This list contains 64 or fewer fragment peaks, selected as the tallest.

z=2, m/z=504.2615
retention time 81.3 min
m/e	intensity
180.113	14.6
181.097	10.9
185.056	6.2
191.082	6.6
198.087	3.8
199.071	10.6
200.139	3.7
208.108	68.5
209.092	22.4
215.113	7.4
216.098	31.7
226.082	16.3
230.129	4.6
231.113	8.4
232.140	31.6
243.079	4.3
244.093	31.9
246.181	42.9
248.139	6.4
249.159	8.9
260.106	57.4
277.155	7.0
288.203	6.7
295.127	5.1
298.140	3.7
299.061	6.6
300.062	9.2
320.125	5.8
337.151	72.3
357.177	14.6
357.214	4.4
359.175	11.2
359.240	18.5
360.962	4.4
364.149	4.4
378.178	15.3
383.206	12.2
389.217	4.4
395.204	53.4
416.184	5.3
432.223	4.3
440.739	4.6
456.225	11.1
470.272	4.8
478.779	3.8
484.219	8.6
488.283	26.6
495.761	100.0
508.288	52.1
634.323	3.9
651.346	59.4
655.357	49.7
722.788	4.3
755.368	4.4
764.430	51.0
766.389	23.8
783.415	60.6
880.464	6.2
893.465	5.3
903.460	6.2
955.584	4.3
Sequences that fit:
#1 NELYEAIR	99%
Elemental formula: C44H70N12O15; Precursor error: +0.1 ppm; From protein: Isoprenyl transferase (uppS, Q8KFQ5); Protein positions: 236-243; Taxon: Chlorobaculum tepidum; Neutral mass: 1006.508 Da; Order taken from the database: I7-R8
Assignments:
mz,ion
651.346,y5
764.430,y6
244.093,b2
216.098,a2
488.283,y4
359.240,y3
226.082,b2-H2O
357.177,b3
288.203,y2
893.465,y7
470.272,y4-H2O
364.149,int YEA
634.323,y5-NH3
Another precursor seems to contribute: QPQFLYGR [z=2] - y2 232.140, y3 395.204, y4 508.288, y5 655.357, y6 783.415, y7 880.464

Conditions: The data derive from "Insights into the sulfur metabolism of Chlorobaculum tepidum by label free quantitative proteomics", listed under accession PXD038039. Derived from Chlorobaculum tepidum TLS. Sample details: material: whole cell lysate; time: 40 hours post incubation. For digestion, trypsin was used. Peptides were fragmented with HCD.